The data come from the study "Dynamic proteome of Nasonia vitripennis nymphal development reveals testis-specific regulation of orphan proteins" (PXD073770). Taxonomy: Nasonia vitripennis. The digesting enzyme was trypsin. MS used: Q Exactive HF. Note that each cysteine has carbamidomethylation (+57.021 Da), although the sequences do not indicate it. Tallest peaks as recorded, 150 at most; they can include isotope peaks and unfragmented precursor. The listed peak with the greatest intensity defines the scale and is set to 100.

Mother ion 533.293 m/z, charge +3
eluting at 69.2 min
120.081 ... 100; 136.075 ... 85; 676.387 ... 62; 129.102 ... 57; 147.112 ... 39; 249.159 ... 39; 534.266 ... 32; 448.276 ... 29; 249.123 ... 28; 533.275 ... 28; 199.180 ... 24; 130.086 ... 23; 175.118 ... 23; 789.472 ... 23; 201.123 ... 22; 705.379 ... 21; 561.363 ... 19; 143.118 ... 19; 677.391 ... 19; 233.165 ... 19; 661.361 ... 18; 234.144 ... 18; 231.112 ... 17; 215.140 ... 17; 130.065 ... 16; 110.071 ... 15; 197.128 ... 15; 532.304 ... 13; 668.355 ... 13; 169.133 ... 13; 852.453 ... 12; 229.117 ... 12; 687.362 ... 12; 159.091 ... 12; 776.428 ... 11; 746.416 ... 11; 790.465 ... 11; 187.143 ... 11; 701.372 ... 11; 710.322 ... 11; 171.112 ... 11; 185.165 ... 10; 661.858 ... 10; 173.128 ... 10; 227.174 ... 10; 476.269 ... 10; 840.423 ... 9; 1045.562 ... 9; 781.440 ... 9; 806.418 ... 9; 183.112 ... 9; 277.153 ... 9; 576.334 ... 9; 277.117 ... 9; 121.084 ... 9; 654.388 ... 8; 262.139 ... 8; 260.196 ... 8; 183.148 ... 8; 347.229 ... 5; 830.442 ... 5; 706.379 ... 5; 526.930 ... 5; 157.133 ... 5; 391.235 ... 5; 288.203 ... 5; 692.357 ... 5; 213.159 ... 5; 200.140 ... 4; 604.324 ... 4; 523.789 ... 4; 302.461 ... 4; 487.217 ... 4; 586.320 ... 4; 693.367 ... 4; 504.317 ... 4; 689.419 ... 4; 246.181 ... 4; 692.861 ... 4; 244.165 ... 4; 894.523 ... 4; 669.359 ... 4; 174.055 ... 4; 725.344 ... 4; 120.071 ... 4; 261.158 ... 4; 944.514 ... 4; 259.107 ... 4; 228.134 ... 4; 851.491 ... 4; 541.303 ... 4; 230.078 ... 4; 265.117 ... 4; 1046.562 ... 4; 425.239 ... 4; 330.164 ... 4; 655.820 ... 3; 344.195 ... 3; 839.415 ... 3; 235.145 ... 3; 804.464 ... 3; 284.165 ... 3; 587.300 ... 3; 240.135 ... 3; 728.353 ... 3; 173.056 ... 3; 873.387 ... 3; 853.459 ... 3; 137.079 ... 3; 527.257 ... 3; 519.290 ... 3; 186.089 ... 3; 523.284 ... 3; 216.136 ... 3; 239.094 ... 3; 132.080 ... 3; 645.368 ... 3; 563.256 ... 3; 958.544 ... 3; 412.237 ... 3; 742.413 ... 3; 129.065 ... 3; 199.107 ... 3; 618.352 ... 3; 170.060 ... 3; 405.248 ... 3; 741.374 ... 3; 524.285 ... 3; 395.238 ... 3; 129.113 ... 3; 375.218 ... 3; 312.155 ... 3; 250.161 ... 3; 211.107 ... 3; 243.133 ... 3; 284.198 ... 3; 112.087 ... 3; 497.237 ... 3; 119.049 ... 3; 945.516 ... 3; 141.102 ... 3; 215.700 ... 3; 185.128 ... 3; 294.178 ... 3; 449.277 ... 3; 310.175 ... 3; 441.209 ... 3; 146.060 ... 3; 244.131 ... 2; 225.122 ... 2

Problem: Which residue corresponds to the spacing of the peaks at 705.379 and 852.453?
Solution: The interval measures 147.074 and matches phenylalanine (F), residue mass 147.068.

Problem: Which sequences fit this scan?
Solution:
* VPPPINQFTQTLDK (confident, 99%)

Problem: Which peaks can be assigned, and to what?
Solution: imm F at 120.081 | imm F M+1 at 121.084 | y1-H2O+ at 129.102 | y1-NH3+ at 130.086 | y1+ at 147.112 | a2+ at 169.133 | b2+ at 197.128 | y2-H2O+ at 244.131 | y2+ at 262.139 | b3+ at 294.178 | TLD-H2O internal at 312.155 | TLD internal at 330.164 | y3+ at 375.218 | b4+ at 391.235 | PPPI internal at 405.248 | y4+ at 476.269 | b5+ at 504.317 | PPPIN internal at 519.290 | y5-H2O+ at 586.320 | y5-NH3+ at 587.300 | y5+ at 604.324 | b6+ at 618.352 | y6-H2O+ at 687.362 | y12-H2O++ at 692.357 | y12-H2O++ M+1 at 692.861 | y12-H2O++ M+2 at 693.367 | y12++ at 701.372 | y6+ at 705.379 | y6+ M+1 at 706.379 | y13-NH3++ at 741.374 | b7+ at 746.416 | y7+ at 852.453 | y7+ M+1 at 853.459

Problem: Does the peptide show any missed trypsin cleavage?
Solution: No missed sites.

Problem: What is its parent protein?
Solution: 60S ribosomal protein L7a (A0A7M6UVP5), residues 78 to 91.

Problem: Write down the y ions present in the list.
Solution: y1, y2, y3, y4, y5, y6, y7 and y12.

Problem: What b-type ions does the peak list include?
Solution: b2, b3, b4, b5, b6 and b7.